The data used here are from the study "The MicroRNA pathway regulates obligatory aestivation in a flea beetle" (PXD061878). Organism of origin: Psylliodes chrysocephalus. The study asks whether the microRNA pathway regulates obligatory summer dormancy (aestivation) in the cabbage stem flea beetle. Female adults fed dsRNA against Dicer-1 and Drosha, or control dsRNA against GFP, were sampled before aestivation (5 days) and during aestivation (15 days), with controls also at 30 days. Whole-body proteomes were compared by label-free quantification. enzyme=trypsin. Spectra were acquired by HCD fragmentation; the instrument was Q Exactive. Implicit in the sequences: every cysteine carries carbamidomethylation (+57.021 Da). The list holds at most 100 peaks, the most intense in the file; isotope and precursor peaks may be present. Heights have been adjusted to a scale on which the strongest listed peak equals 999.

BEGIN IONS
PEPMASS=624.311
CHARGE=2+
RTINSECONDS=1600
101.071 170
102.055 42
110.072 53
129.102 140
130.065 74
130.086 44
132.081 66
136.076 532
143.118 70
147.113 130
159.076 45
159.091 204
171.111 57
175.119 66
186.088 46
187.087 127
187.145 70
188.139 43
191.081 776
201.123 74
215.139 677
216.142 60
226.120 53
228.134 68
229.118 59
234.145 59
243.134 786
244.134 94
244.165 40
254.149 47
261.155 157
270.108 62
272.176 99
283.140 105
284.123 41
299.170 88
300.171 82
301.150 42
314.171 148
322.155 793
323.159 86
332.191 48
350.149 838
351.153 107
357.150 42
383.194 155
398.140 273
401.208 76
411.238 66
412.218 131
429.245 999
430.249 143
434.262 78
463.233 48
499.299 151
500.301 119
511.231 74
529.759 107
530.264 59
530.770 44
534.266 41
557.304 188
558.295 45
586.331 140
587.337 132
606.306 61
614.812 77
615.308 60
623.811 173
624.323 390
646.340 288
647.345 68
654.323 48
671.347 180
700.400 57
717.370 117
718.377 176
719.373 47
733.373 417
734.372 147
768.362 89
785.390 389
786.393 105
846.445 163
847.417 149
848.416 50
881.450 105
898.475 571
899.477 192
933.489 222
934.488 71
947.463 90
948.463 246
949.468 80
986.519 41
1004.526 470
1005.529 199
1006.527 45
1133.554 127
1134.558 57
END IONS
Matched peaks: 147.113 = y1 +K | 261.155 = y2 +N | 332.191 = y3 +A | 429.245 = y4 +P | 557.304 = y6 +GA | 671.347 = y7 +N | 785.390 = y8 +N | 898.475 = y9 +L | 350.149 = b2 +YW | 463.233 = b3 +L | 129.102 = y1-H2O | 130.086 = y1-NH3 | 411.238 = y4-H2O | 412.218 = y4-NH3 | 654.323 = y7-NH3 | 768.362 = y8-NH3 | 881.450 = y9-NH3 | 534.266 = y10-NH3^2+ | 322.155 = a2 | 226.120 = int GAP | 283.140 = int PAN | 357.150 = int NNGA | 136.076 = imm. Y | 159.091 = imm. W | 323.159 = a2 isotope | 351.153 = b2 isotope | 430.249 = y4 isotope | 786.393 = y8 isotope | 899.477 = y9 isotope
Peptide: YWLNNGAPANK, probability 99%
Mods: none; Elemental formula: C57H82N16O16; Calculated mass: 1246.6095 Da; Backbone bonds with an ion: 8 of 10; From protein: GH18 domain-containing protein (PSYICH_LOCUS14919, A0A9P0D8C6); Protein positions: 279-289; Protein's organism: Psylliodes chrysocephalus; Measured neutral mass: 1246.607 Da
Likely also present: IEASISPDTVSK, charge 2, m/z 623.83; its peaks: 234.145 = y2 | 243.134 = b2 | 314.171 = b3 | 434.262 = y4 | 646.340 = y6 | 733.373 = y7 | 933.489 = y9 | 1004.526 = y10